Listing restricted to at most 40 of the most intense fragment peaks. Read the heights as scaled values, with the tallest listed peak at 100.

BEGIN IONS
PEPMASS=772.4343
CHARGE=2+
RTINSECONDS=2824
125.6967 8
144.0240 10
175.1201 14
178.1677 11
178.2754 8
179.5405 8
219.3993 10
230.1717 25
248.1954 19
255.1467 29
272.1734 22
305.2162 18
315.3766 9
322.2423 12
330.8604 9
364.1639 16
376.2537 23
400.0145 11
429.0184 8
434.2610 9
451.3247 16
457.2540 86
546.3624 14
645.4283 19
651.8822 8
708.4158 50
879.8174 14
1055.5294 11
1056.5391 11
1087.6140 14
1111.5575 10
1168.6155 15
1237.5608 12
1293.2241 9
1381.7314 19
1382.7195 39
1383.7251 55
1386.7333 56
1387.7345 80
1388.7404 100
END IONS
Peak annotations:
m/z 175.1201: y1
m/z 272.1734: y2
m/z 457.2540: y4
m/z 1055.5294: y10
m/z 1168.6155: y11
m/z 376.2537: b1
m/z 546.3624: b3
m/z 645.4283: b4
m/z 1087.6140: b8
m/z 255.1467: y2-NH3
m/z 305.2162: whole tag
m/z 1056.5391: y10 13C
Best candidate: [+304.2071]-ALGVQAQDANPR (99%)
Mods: a TMTpro tag on the N-terminus
Molecular formula: C59[13C]7H111N19[15N]2O21
Theoretical neutral mass: 1542.8439 Da
Backbone bonds with an ion: 7 of 11
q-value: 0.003
Protein match: Plexin-B3 (Plxnb3, Q9QY40)
Species: Mus musculus
Observed mass: 1542.854 Da

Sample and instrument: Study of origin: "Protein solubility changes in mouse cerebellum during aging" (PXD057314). Sampled organism(s): Mus musculus. Sample details: run type: fraction series; material: cerebellum; fraction: 64. Digest: trypsin. Acquisition details: instrument Orbitrap Exploris 480, fragmentation HCD.